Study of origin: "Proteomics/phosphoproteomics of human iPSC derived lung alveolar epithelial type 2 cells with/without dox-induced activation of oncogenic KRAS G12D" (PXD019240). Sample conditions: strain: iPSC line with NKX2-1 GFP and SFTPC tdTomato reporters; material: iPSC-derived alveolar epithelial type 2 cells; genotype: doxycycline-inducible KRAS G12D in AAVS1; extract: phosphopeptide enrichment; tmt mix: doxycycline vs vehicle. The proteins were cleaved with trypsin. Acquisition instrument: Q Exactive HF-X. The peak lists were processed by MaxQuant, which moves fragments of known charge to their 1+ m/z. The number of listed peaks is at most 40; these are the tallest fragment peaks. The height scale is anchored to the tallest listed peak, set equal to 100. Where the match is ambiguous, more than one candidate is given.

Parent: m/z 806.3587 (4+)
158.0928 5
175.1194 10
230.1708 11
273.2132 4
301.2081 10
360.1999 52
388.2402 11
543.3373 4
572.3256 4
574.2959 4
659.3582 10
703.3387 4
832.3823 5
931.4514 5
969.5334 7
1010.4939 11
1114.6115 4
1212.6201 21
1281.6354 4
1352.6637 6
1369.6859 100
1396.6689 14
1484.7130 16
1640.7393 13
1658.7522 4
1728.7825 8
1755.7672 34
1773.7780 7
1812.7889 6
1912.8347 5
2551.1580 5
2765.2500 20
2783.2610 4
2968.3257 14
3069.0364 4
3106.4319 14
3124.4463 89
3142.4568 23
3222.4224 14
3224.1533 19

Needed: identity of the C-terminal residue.
Arginine (R)

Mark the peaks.
m/z 175.1194: y1
m/z 360.1999: y3
m/z 574.2959: y5
m/z 703.3387: y6
m/z 832.3823: y7
m/z 931.4514: y8
m/z 1369.6859: y12
m/z 1484.7130: y13
m/z 1728.7825: y15
m/z 301.2081: b1
m/z 388.2402: b2
m/z 572.3256: b4
m/z 659.3582: b5
m/z 969.5334: b8
m/z 1212.6201: b10
m/z 158.0928: y1-NH3
m/z 1352.6637: y12-NH3
m/z 1912.8347: y17-H3PO4
m/z 1281.6354: b11-H3PO4
m/z 1396.6689: b12-H3PO4
m/z 1640.7393: b14-H3PO4
m/z 1755.7672: b15-H3PO4
m/z 1812.7889: b16-H3PO4
m/z 2551.1580: b22-H3PO4
m/z 2765.2500: b24-H3PO4
m/z 273.2132: a1
m/z 3222.4224: parent
m/z 230.1708: intact tag

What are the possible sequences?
{"(+229.16)-ASPSSPGRQDS(+79.97)DEDDGPQRVEEVDQGR": 0.99}